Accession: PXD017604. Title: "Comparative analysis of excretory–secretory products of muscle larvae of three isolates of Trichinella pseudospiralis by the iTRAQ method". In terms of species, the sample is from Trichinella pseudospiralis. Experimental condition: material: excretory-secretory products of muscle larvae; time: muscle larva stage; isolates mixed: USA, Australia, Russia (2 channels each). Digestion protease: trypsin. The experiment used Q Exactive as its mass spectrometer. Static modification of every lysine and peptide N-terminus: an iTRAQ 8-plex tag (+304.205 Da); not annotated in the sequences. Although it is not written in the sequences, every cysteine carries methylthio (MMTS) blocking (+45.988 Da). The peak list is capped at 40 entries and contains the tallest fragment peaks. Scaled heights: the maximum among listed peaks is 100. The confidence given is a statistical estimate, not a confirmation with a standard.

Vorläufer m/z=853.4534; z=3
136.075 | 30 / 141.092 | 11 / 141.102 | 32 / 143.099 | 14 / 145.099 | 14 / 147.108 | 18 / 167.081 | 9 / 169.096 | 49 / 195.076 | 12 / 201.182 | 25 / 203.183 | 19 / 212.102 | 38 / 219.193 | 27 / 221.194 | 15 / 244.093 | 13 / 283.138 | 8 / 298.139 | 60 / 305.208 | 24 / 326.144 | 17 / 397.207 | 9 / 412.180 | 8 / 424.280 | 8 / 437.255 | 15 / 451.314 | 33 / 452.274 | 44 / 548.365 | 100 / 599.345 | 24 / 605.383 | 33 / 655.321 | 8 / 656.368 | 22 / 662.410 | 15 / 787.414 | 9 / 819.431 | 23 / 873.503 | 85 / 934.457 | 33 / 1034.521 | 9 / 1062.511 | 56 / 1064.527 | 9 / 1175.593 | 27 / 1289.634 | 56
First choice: FFGYDQINPAEVPNNPK
Confidence in the match: very high, 99%
Mods: only the fixed ones; Molecular formula: C104[13C]14H176N28[15N]2O33; Calculated monoisotopic mass: 2557.3426 Da; Precursor mass error: -1.7 ppm; Explained intensity: 79%; Protein: Myoglobin (GLBB, A0A0V1HP80); Protein positions: 44-60; Neutral mass: 2557.338 Da; Residues whose order the peaks leave open: P9-V12, P13-N14
Fragment annotation:
ion	m/z
y(2)	548.365
y(5)	873.503
internal-PAE	298.139
b(6)	1062.511
b(8)	1289.634
internal-PA	169.096
b(1)	452.274
internal-NP	212.102
b(5)	934.457
y(1)	451.314
internal-PA-CO	141.102
imm(Y)	136.075
b(7)	1175.593
intact tag	305.208
b(2)	599.345
b(4)	819.431
b(3)	656.368
internal-PNN	326.144
y(5) 2+	437.255
y(3)	662.410
internal-DQ	244.093
a(6)	1034.521
internal-PAEV	397.207
internal-NPA	283.138
internal-NPAE	412.180
a(1)	424.280